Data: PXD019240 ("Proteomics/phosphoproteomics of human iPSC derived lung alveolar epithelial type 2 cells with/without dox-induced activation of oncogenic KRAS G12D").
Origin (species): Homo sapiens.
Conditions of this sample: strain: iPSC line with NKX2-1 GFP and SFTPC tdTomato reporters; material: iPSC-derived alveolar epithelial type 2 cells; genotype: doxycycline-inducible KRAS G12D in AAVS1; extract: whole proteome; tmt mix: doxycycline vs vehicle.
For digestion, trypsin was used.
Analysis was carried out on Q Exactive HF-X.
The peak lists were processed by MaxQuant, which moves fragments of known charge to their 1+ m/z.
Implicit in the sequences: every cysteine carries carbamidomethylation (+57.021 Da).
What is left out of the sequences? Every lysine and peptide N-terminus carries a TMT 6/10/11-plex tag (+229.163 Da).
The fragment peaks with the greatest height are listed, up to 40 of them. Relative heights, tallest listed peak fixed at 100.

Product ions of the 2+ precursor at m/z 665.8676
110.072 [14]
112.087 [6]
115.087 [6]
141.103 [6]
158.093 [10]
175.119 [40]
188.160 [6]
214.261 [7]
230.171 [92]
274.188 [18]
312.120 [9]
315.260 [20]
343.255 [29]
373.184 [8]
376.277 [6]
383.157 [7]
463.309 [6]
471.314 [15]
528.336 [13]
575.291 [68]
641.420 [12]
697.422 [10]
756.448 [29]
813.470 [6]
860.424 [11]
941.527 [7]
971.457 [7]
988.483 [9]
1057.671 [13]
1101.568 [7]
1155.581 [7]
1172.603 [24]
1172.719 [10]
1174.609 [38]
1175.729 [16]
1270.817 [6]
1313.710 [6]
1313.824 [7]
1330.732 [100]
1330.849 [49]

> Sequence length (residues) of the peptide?
10 amino acid residues.

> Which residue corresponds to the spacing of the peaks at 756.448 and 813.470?
The gap is 57.022, which matches glycine (G), residue mass 57.021.

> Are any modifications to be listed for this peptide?
No.

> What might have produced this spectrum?
LQGLDGQNTR
Est. probability: 99%

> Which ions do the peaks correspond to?
mz,ion
175.119,y1
575.291,y5
860.424,y8
988.483,y9
343.255,b1
471.314,b2
528.336,b3
641.420,b4
756.448,b5
813.470,b6
941.527,b7
158.093,y1-NH3
373.184,y3-NH3
971.457,y9-NH3
315.260,a1
1330.732,precursor
112.087,imm. R-NH3
230.171,tag ion

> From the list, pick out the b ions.
b1, b2, b3, b4, b5, b6 and b7.

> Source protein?
Centrosomal protein CCDC61 (CCDC61, Q9Y6R9), residues 162 to 171.

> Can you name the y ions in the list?
y1, y5, y8 and y9.